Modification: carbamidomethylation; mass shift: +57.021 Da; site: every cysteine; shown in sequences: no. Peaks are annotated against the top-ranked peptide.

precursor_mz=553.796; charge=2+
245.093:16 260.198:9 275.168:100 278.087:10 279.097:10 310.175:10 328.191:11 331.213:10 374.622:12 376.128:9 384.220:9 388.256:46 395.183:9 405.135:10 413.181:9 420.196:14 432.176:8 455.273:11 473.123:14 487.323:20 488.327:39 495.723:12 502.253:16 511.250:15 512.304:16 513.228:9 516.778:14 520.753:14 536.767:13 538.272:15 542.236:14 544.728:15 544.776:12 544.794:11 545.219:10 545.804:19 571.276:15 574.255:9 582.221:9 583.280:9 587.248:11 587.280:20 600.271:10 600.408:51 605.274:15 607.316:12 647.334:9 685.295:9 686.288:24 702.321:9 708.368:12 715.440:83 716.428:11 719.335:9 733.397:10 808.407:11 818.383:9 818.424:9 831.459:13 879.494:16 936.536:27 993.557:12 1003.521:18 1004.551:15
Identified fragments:
y3: 275.168
y7: 715.440
y6: 600.408
y4: 388.256
y5: 487.323
precursor-H2O++: 544.794
b7: 719.335
Peptide candidates:
* NGGYDLVIAGK, secure
Modified residues: none | Molecular formula: C49H79N13O16 | Share of listed intensity explained: 30% | Bond coverage: 5 of 10 | Precursor neutral mass: 1105.577 Da | Stretches of unproven order: N1-Y4, A9-K11

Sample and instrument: The sample under study is from Flavobacterium johnsoniae. Sample conditions: medium: CYE medium. Protease: trypsin. Mass spectrometer used: timsTOF Pro.